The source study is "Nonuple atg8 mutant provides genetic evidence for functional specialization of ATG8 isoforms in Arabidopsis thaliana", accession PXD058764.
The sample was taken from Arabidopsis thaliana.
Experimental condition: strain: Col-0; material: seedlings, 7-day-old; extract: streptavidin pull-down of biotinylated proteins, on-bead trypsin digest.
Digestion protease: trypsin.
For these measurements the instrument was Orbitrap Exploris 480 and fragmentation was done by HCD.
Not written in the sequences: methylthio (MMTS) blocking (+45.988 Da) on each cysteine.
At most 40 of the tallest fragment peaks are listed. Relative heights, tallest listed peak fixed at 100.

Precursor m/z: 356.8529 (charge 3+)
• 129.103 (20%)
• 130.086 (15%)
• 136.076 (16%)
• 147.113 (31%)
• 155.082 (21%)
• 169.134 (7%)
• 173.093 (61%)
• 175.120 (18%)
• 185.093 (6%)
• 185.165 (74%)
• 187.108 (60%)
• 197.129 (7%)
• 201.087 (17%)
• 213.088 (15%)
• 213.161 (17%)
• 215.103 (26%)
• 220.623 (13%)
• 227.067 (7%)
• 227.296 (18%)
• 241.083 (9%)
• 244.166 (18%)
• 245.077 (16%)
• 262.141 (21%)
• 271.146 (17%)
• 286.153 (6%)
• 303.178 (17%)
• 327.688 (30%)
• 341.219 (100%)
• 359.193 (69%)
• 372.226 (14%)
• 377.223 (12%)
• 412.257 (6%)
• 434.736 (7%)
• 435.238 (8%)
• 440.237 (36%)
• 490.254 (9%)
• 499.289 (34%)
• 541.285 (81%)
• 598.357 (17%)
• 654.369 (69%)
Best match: AEDVLTHQR
Estimated probability: 0.99
Runners-up: none found
Modifications: none
Monoisotopic mass: 1067.5360 Da
Precursor error: +0.8 ppm
Measured neutral mass: 1067.537 Da
Order not shown by the fragments: A1-E2
Peak annotations: a2 (173.093), y1 (175.120), b2 (201.087), y3++ (220.623), y4-H2O++ (262.141), y4++ (271.146), y2-NH3 (286.153), y2 (303.178), y5++ (327.688), y6++ (377.223), y7++ (434.736), y3 (440.237), y8-H2O++ (490.254), y4 (541.285), y5 (654.369)